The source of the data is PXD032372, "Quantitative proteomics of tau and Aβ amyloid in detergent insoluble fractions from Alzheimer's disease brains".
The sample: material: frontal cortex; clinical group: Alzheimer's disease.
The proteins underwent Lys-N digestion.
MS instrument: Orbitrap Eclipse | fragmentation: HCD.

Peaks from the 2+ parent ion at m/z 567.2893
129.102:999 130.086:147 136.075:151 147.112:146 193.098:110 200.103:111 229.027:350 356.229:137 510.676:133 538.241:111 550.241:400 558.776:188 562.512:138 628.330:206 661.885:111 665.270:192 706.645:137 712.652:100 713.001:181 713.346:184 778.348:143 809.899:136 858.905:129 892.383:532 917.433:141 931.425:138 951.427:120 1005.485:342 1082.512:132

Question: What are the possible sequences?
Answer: KLNIDTRNC(cam) [99%]

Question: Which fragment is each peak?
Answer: 356.23 is b3; 550.24 is y4; 558.78 is prec-NH3^2; 665.27 is y5; 778.35 is y6; 892.38 is y7; 1005.49 is y8

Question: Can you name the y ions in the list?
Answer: y4, y5, y6, y7 and y8.

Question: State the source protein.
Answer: Actin-related protein 2 (ACTR2, P61160), residues 97 to 105.

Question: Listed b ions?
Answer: b3.